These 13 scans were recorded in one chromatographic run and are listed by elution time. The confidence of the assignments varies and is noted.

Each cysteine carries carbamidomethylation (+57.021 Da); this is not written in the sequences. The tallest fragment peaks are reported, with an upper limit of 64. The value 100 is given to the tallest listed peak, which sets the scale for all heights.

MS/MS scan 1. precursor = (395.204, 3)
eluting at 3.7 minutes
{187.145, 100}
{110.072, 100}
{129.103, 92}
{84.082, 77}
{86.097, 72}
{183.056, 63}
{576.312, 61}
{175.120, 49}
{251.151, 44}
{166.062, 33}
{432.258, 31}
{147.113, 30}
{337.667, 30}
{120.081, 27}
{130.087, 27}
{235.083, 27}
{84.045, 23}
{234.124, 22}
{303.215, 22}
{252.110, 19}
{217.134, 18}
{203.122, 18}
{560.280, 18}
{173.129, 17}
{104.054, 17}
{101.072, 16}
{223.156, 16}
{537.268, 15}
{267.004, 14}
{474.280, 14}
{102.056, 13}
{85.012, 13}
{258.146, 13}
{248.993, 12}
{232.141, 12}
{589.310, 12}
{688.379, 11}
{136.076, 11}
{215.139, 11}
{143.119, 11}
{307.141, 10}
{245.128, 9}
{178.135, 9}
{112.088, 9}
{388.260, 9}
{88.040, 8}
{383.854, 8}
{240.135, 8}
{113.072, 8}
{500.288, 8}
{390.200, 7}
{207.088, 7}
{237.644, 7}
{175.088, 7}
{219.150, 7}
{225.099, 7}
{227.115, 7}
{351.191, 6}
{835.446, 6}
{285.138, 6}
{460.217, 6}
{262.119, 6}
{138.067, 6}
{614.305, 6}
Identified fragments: immonium H = 110.072; immonium K-NH3 = 84.082; y1 = 175.120; immonium F = 120.081; b2-NH3 = 235.083; y2 = 303.215; b2 = 252.110; y4 = 474.280; y5 = 589.310; y6 = 688.379; immonium R-NH3 = 112.088; immonium D = 88.040; y4^2 = 237.644; b3^2 = 175.088; y7 = 835.446
Peptide candidates:
* NHPFVDGNKR (confidence 99%)
Bond coverage: 7 of 9
Residues the ladder does not order: N1-H2, G7-N8

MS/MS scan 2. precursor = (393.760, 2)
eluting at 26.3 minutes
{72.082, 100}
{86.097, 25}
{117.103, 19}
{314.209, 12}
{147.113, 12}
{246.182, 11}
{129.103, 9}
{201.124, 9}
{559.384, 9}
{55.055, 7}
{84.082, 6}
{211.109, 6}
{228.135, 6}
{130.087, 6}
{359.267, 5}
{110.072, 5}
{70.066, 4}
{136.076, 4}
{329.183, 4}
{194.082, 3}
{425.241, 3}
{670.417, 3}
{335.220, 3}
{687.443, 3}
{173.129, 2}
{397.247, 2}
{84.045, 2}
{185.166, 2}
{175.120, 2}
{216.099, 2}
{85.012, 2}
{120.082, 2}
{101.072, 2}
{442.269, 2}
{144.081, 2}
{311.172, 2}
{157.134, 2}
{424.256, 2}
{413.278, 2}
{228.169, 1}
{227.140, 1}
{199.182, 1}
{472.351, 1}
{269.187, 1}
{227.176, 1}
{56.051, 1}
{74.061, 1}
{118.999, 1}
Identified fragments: immonium V = 72.082; immonium L/I = 86.097; int(SLL) = 314.209; y1 = 147.113; y2 = 246.182; y1-H2O = 129.103; int(SL) = 201.124; y5 = 559.384; immonium K-NH3 = 84.082; b2-NH3 = 211.109; b2 = 228.135; y1-NH3 = 130.087; y3 = 359.267; int(QSL) = 329.183; y6-NH3 = 670.417; y6-H2O^2 = 335.220; y6 = 687.443; int(SL-CO) = 173.129; immonium Q-NH3 = 84.045; int(QS) = 216.099; immonium Q = 101.072; int(QSLL) = 442.269; int(QSL-H2O) = 311.172; int(SLLV) = 413.278; y4-NH3^2 = 228.169; int(LL-CO) = 199.182; y4 = 472.351; int(LL) = 227.176
Peptide candidates:
* VQSLLVK (confidence 99%)
Bond coverage: 6 of 6
Residues the ladder does not order: none

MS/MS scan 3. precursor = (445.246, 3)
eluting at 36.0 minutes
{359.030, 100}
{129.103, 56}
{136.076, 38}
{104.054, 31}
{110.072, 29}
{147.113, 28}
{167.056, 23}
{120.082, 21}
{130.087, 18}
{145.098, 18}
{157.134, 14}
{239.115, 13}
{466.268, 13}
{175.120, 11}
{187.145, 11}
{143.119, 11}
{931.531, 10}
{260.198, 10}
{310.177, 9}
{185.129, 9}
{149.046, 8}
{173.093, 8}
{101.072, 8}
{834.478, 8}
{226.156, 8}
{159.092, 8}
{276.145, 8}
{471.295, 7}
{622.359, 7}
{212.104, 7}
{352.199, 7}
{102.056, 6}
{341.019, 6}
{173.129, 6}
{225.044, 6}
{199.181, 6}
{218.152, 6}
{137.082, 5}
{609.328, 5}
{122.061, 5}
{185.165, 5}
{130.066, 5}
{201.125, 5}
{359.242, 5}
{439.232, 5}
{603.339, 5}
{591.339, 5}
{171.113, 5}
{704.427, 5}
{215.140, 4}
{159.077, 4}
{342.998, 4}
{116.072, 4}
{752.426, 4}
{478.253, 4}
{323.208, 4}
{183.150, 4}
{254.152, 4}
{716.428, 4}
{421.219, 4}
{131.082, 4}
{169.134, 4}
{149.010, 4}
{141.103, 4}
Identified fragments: y1-H2O = 129.103; immonium Y = 136.076; immonium M = 104.054; y1 = 147.113; y1-NH3 = 130.087; y8^2 = 466.268; y8 = 931.531; y2 = 310.177; y7 = 834.478; int(PPKGIE) = 622.359; immonium E = 102.056; immonium Y iso1 = 137.082; y5 = 609.328; int(PPK) = 323.208
Peptide candidates:
* MGTIPPKGIEYK (confidence 90%)
Bond coverage: 5 of 11
Residues the ladder does not order: M1-I4, P6-K7, G8-E10

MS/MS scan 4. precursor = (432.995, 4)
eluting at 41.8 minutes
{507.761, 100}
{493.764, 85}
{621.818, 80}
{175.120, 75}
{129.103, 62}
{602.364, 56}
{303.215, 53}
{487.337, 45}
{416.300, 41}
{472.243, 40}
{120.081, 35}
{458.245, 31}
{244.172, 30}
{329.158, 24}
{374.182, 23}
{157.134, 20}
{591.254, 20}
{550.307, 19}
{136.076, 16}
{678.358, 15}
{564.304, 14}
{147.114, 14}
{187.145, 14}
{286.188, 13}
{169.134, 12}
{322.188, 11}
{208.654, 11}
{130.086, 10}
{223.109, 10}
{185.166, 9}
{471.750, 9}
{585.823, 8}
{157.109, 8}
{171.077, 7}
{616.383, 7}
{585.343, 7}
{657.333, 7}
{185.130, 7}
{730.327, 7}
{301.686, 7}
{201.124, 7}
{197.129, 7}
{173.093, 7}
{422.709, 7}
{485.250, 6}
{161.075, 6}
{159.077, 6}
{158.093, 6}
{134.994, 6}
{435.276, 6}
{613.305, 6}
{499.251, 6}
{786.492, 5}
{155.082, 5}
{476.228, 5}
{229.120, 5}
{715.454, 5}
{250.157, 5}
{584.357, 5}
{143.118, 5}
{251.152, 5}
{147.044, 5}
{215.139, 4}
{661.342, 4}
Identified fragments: b9^2 = 507.761; b11^2 = 621.818; y1 = 175.120; y5 = 602.364; y2 = 303.215; y4 = 487.337; y3 = 416.300; b8^2 = 472.243; immonium F = 120.081; y4^2 = 244.172; b3 = 329.158; b6^2 = 374.182; int(AI-CO) = 157.134; b5 = 591.254; b10^2 = 564.304; y2-NH3 = 286.188; int(PV-CO) = 169.134; y3^2 = 208.654; y1-H2O = 157.109; y5-NH3 = 585.343; b12^2 = 657.333; int(AI) = 185.130; b6-NH3 = 730.327; y5^2 = 301.686; int(ID-CO) = 201.124; int(PV) = 197.129; b7^2 = 422.709; y1-NH3 = 158.093; b11-NH3^2 = 613.305; b9-NH3^2 = 499.251; y7 = 786.492; b4 = 476.228; int(ID) = 229.120; y6 = 715.454; y5-H2O = 584.357
Peptide candidates:
* RGDFDRPVAIDALKR (confidence 99%)
Bond coverage: 12 of 14
Residues the ladder does not order: R1-D3

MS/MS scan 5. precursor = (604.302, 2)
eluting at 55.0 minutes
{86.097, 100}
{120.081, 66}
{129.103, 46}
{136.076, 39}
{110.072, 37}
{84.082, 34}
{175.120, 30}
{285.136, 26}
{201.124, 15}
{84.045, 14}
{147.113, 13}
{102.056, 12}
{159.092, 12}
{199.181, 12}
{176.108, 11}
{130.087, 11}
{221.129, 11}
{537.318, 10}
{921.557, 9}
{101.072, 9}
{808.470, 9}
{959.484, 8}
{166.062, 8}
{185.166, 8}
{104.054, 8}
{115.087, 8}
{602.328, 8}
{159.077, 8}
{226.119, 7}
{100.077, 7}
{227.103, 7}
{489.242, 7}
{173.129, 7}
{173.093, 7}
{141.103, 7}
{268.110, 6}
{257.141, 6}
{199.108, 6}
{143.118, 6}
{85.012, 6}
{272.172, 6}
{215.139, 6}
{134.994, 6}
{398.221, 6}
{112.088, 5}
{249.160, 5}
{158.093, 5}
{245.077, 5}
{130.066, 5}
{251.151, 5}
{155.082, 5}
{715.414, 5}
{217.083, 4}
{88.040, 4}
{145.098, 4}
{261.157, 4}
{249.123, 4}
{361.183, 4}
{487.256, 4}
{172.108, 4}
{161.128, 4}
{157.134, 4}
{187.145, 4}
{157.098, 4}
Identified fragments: immonium L/I = 86.097; immonium F = 120.081; y1 = 175.120; immonium E-H2O = 84.045; immonium E = 102.056; a2 = 221.129; immonium Q = 101.072; y8 = 959.484; y5 = 602.328; y4 = 489.242; immonium R-NH3 = 112.088; y1-NH3 = 158.093; y6 = 715.414; immonium D = 88.040; b2 = 249.123; y3 = 361.183
Peptide candidates:
* FTDELLQADR (confidence 99%)
Bond coverage: 6 of 9
Residues the ladder does not order: F1-T2, D3-E4, A8-D9

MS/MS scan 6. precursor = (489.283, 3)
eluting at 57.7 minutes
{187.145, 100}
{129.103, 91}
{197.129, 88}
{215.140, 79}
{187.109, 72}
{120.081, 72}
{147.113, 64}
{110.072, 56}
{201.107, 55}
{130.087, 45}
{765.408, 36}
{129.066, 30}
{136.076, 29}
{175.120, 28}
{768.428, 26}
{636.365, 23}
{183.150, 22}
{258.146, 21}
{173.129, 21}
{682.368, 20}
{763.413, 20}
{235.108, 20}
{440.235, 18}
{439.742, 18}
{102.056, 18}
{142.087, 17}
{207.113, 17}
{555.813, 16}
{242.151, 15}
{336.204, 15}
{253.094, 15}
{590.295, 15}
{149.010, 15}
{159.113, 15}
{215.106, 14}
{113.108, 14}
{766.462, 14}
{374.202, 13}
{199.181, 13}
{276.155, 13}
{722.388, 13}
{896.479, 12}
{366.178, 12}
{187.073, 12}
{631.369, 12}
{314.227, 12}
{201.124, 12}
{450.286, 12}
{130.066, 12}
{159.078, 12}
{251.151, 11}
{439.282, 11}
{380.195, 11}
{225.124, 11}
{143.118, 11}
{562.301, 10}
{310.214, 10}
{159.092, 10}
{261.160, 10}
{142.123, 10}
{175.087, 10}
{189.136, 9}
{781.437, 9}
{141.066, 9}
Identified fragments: y1-H2O = 129.103; a2 = 215.140; y1 = 147.113; immonium H = 110.072; y1-NH3 = 130.087; y6 = 768.428; y2-H2O = 258.146; y7-NH3^2 = 440.235; y7-H2O^2 = 439.742; a1 = 102.056; y9^2 = 555.813; y2 = 276.155; y7 = 896.479; y5 = 631.369; int(HEL) = 380.195; b2-H2O = 225.124
Peptide candidates:
* EIITLQHELIEK (confidence 99%)
Bond coverage: 6 of 11
Residues the ladder does not order: E1-I3, T4-L5, E8-I10

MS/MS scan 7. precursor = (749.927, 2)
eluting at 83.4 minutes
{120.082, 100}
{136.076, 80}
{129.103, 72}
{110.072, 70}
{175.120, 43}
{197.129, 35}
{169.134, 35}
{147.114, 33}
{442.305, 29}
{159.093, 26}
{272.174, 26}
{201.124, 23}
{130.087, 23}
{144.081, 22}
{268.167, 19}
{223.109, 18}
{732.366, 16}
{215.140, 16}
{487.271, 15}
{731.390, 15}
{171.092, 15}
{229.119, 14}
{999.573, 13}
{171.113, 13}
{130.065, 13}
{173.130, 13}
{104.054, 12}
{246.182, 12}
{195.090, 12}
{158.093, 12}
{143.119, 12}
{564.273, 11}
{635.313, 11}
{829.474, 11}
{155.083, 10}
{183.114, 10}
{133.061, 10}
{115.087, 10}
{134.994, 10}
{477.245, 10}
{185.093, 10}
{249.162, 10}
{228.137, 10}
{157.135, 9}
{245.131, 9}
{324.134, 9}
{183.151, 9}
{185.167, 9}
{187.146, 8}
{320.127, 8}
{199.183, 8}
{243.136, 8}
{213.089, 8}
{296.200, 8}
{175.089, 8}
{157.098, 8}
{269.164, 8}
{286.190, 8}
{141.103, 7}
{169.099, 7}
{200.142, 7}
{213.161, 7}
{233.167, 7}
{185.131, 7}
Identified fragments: immonium F = 120.082; a2 = 129.103; y1 = 147.114; y4 = 442.305; y1-NH3 = 130.087; int(PVA) = 268.167; y10 = 999.573; immonium M = 104.054; y2 = 246.182; y8 = 829.474; int(PVV) = 296.200; b2 = 157.098
Peptide candidates:
* VGFPVAVANAMPVVK (confidence 90%)
Bond coverage: 6 of 14
Residues the ladder does not order: V1-G2, F3-V5, A6-V7, A8-M11, P12-V13

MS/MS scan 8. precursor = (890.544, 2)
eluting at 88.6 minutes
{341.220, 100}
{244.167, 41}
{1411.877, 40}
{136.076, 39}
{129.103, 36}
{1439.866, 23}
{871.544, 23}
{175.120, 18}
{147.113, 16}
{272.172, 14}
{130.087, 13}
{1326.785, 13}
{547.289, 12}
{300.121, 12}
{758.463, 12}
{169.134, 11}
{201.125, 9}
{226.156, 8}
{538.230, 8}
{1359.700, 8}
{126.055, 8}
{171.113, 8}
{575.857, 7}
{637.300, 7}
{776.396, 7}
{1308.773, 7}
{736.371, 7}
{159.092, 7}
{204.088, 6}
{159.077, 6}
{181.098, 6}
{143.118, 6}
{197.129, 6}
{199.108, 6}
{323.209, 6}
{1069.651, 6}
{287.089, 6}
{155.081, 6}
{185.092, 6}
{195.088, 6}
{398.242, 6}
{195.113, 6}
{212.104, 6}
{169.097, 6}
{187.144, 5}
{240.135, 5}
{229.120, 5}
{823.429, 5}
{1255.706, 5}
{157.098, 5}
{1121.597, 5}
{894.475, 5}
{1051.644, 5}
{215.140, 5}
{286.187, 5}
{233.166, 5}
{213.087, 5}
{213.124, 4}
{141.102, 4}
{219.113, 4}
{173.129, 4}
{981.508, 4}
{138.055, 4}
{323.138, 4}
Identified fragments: y3 = 341.220; y2 = 244.167; a13 = 1411.877; y1-H2O = 129.103; b13 = 1439.866; b7 = 871.544; y1 = 147.113; y1-NH3 = 130.087; b12 = 1326.785; b6 = 758.463; y2-H2O = 226.156; b10-H2O^2 = 575.857; b12-H2O = 1308.773; y3-H2O = 323.209; b9 = 1069.651; b9-H2O = 1051.644
Peptide candidates:
* RVEFLILPTVASLPPK (confidence 90%)
Bond coverage: 7 of 15
Residues the ladder does not order: R1-I6, P8-T9, V10-S12

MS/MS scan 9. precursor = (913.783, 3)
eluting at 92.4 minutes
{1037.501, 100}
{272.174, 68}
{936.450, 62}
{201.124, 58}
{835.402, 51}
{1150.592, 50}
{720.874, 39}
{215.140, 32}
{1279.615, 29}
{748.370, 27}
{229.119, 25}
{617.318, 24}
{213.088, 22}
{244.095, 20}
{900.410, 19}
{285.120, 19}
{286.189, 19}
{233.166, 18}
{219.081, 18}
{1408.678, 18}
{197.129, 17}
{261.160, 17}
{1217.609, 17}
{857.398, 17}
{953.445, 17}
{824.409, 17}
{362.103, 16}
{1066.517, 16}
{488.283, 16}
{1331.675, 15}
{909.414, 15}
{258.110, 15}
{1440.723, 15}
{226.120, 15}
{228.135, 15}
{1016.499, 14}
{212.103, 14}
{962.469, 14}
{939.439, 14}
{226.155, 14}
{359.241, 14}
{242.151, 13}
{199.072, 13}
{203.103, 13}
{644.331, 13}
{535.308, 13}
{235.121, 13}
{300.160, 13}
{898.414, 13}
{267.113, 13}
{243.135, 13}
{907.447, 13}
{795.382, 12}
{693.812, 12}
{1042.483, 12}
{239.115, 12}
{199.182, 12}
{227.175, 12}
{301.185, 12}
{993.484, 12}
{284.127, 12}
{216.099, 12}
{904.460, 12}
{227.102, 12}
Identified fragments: y9 = 1037.501; y8 = 936.450; b2 = 201.124; y7 = 835.402; y10 = 1150.592; y11 = 1279.615; y6 = 748.370; y5 = 617.318; y12 = 1408.678; b13 = 1217.609; y4 = 488.283; b14 = 1331.675; y3 = 359.241; y5-H2O^2 = 300.160; b16^2 = 795.382; int(GGT) = 216.099
Peptide candidates:
* ISGGTSMVGKDLANEEITTSMEEALR (confidence 90%)
Bond coverage: 12 of 25
Residues the ladder does not order: I1-S2, G3-A13, A24-R26

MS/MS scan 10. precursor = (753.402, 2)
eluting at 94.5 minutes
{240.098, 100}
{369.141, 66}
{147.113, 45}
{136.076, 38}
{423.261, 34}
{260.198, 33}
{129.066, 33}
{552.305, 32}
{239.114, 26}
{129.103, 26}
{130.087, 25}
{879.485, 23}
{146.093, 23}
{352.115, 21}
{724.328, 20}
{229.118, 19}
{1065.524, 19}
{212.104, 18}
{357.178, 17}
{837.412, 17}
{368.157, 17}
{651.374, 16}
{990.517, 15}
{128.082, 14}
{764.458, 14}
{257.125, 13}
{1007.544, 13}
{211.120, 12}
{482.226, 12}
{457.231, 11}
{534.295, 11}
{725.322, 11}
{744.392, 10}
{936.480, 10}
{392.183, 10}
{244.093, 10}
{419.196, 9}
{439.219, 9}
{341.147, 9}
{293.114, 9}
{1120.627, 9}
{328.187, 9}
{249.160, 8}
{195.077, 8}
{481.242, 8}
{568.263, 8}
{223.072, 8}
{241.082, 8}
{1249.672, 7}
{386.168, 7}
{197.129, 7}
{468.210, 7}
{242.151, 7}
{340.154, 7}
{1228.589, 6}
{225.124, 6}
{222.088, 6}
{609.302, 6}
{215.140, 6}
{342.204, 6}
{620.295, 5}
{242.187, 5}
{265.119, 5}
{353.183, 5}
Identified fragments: b2-NH3 = 240.098; b3-NH3 = 369.141; y1 = 147.113; immonium Y = 136.076; y3 = 423.261; y2 = 260.198; y4 = 552.305; b2-H2O = 239.114; y1-H2O = 129.103; y1-NH3 = 130.087; y7 = 879.485; b6-H2O = 724.328; int(DL) = 229.118; b9-H2O = 1065.524; int(LQD) = 357.178; b7-H2O = 837.412; b3-H2O = 368.157; y5 = 651.374; y8-NH3 = 990.517; y6 = 764.458; b2 = 257.125; y8 = 1007.544; b4-NH3 = 482.226; int(DLVE) = 457.231; y4-H2O = 534.295; p-H2O^2 = 744.392; b8-H2O = 936.480; int(VEY) = 392.183; int(QD) = 244.093; int(EY) = 293.114; y9 = 1120.627; int(DLV) = 328.187; b4-H2O = 481.242; y10 = 1249.672; b3 = 386.168; int(LQ) = 242.151; b10-H2O = 1228.589; b5-H2O = 609.302; int(LVE) = 342.204; y2-H2O = 242.187; int(EY-CO) = 265.119
Peptide candidates:
* QQELQDLVEYLK (confidence 99%)
Bond coverage: 10 of 11
Residues the ladder does not order: none

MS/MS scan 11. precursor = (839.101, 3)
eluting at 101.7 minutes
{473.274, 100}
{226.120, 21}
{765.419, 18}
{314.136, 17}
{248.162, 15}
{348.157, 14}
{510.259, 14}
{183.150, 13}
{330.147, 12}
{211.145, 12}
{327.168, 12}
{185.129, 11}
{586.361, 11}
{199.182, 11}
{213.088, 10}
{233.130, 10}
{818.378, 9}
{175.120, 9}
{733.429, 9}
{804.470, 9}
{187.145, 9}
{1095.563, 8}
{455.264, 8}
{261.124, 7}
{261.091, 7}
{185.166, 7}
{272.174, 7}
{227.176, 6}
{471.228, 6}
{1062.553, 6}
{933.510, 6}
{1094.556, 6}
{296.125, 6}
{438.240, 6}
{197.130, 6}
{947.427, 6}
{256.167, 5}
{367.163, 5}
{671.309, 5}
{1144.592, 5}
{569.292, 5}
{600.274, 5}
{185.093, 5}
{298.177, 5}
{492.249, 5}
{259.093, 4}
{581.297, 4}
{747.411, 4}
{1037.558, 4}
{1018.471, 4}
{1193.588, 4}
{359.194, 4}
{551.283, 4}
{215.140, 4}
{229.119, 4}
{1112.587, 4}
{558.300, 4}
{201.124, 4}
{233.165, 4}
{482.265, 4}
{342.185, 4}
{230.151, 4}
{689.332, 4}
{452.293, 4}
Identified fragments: y4 = 473.274; int(PQ) = 226.120; b8 = 765.419; int(PDT) = 314.136; y2 = 248.162; int(PYS) = 348.157; int(PDTPV) = 510.259; int(PL-CO) = 183.150; int(PYS-H2O) = 330.147; int(PL) = 211.145; int(PQT) = 327.168; b2 = 185.129; y5 = 586.361; int(PD) = 213.088; int(PY-CO) = 233.130; y6 = 733.429; y7 = 804.470; b11-H2O iso1 = 1095.563; y4-H2O = 455.264; int(PY) = 261.124; int(ME) = 261.091; int(PLME) = 471.228; y9 = 1062.553; y8 = 933.510; b11-H2O = 1094.556; int(PDT-H2O) = 296.125; int(PV) = 197.130; b3 = 256.167; int(PLMEEA) = 671.309; b6 = 569.292; int(PLMEE) = 600.274; int(SP) = 185.093; int(TPV) = 298.177; int(EE) = 259.093; b8-H2O = 747.411; y10 = 1193.588; y3-NH3 = 359.194; b6-H2O = 551.283; int(PYSPL) = 558.300; int(PLM) = 342.185; y2-H2O = 230.151; int(PYSPLM) = 689.332
Peptide candidates:
* IAAPDTPVPYSPLMEEAFIPQTK (confidence 99%)
Bond coverage: 12 of 22
Residues the ladder does not order: I1-A2, P4-T6, P7-V8, P9-L13, P20-Q21, T22-K23

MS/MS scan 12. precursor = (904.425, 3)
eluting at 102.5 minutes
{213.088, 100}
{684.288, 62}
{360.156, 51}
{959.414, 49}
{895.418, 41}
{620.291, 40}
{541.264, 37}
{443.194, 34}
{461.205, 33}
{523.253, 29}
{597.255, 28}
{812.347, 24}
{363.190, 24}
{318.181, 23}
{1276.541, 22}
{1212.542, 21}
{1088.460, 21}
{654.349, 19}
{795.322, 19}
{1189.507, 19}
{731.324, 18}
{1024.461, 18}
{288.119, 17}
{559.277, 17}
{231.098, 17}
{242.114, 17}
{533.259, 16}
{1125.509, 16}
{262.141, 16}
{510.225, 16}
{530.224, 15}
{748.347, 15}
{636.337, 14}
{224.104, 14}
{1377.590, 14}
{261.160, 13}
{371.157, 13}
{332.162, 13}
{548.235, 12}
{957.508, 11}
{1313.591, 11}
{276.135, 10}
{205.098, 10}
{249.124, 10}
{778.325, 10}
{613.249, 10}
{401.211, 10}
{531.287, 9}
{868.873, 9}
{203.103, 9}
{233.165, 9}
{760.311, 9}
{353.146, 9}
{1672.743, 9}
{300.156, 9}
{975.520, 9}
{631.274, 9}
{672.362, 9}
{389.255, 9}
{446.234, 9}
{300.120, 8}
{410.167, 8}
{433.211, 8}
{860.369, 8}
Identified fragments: y6 = 684.288; int(PDF) = 360.156; y8 = 959.414; y8-CH4SO = 895.418; y6-CH4SO = 620.291; b6-H2O = 541.264; int(PDFT) = 461.205; y5 = 597.255; y7 = 812.347; y3 = 363.190; int(IFG) = 318.181; y11 = 1276.541; y11-CH4SO = 1212.542; y9 = 1088.460; b7-H2O = 654.349; y7-NH3 = 795.322; y10 = 1189.507; y9-CH4SO = 1024.461; int(TEG) = 288.119; b6 = 559.277; b3-H2O = 242.114; y5-CH4SO = 533.259; y10-CH4SO = 1125.509; y2 = 262.141; y4 = 510.225; y7-CH4SO = 748.347; y12 = 1377.590; b4-H2O = 371.157; int(PDFTS) = 548.235; b10-H2O = 957.508; y12-CH4SO = 1313.591; y15^2 = 868.873; y15-CH4SO = 1672.743; int(EGL) = 300.156; b10 = 975.520; b7 = 672.362
Peptide candidates:
* GTTEGLIFGVPDFTSTEFQSSM(+15.99)TDK (confidence 99%)
Bond coverage: 14 of 24
Residues the ladder does not order: G1-L6, F8-V10, P11-F13, D24-K25

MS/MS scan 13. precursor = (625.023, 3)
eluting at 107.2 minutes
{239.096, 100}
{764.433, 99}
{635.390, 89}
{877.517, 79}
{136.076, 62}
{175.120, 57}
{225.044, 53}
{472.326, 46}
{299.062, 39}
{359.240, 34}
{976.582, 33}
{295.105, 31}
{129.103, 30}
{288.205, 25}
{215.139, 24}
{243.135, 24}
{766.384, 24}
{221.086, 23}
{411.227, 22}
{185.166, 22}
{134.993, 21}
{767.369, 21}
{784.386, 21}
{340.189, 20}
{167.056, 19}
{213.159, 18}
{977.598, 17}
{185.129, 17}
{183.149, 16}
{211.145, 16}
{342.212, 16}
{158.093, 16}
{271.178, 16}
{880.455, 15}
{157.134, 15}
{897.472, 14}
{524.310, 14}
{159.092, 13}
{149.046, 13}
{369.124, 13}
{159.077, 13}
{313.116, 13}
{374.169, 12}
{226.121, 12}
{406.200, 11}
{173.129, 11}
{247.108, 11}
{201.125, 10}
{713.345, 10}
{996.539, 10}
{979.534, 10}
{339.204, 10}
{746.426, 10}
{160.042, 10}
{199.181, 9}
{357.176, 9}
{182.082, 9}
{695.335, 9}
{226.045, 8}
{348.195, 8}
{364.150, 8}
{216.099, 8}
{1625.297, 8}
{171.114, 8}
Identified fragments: y6 = 764.433; y5 = 635.390; y7 = 877.517; immonium Y = 136.076; y1 = 175.120; y4 = 472.326; y3 = 359.240; y8 = 976.582; y2 = 288.205; int(IE-CO) = 215.139; int(IE) = 243.135; int(PIEA) = 411.227; int(LV-CO) = 185.166; b8 = 784.386; int(PIE) = 340.189; int(LV) = 213.159; int(AL) = 185.129; int(PI-CO) = 183.149; int(PI) = 211.145; y3-NH3 = 342.212; y1-NH3 = 158.093; y2-NH3 = 271.178; int(AL-CO) = 157.134; b9 = 897.472; int(PIEAL) = 524.310; b2 = 159.077; b4 = 374.169; int(IEY) = 406.200; b7 = 713.345; b10 = 996.539; y6-H2O = 746.426; b7-H2O = 695.335; int(YLA) = 348.195; int(NT) = 216.099
Peptide candidates:
* TGNTPIEALVIEYLALR (confidence 50%)
* TGNTPLEALVIEYLALR (confidence 50%)
These differ only by I and L, which have the same mass.

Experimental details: The study covers Candidatus Kuenenia stuttgartensis and Candidatus Brocadia sapporoensis. Recorded for this sample: material: enrichment culture biomass. Protease: trypsin. For these measurements the instrument was Q Exactive and fragmentation was done by HCD.